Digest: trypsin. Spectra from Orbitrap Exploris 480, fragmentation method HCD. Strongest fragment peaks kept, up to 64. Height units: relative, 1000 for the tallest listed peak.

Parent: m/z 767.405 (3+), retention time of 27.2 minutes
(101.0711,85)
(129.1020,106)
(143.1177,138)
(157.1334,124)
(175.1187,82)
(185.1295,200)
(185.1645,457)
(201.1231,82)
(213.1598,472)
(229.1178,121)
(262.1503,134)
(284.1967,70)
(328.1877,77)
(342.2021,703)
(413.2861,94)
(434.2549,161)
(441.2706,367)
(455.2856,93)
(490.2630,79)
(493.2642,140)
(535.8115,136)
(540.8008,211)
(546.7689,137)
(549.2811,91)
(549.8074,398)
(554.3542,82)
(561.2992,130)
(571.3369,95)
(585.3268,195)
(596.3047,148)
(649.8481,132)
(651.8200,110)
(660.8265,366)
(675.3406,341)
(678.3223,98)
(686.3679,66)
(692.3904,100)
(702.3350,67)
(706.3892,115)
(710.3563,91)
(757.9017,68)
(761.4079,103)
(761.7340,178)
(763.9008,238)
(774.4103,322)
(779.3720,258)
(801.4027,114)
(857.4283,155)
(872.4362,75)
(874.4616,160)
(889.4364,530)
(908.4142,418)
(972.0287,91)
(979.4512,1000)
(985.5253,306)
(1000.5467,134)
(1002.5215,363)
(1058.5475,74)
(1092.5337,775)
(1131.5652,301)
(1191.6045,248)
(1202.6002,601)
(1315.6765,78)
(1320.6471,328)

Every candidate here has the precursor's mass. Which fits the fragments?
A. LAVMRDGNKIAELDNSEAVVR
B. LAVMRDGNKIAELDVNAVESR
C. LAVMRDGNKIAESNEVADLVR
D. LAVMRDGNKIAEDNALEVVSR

The answer is LAVMRDGNKIAELDVNAVESR, option B.

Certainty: 0.99
Peak assignments:
m/z 157.13: a2+
m/z 175.12: y1+
m/z 185.13: b2+
m/z 201.12: int LD-CO
m/z 229.12: int LD
m/z 262.15: y2+
m/z 284.20: b3+
m/z 328.19: int LDV
m/z 490.26: y4+
m/z 493.26: b9++
m/z 540.80: b10-H2O++
m/z 549.81: b10++
m/z 561.30: y5+
m/z 571.34: b5+
m/z 585.33: b11++
m/z 649.85: b12++
m/z 675.34: y6+
m/z 686.37: b6+
m/z 706.39: b13++
m/z 761.41: parent-H2O+++
m/z 761.73: parent-NH3+++
m/z 763.90: b14++
m/z 774.41: y7+
m/z 857.43: b8+
m/z 889.44: y8+
m/z 985.53: b9+
m/z 1002.52: y9+
m/z 1058.55: y19++
m/z 1131.57: y10+
m/z 1202.60: y11+
m/z 1315.68: y12+
Likely co-fragmented peptide: LVEVLAETEDKMR (2+), giving b2+ 213.16, b3+ 342.20, y3+ 434.25, b4+ 441.27, y4+ 549.28, b5+ 554.35, y5+ 678.32, y6+ 779.37, y7+ 908.41, y8+ 979.45, y9+ 1092.53, y10+ 1191.60, y11+ 1320.65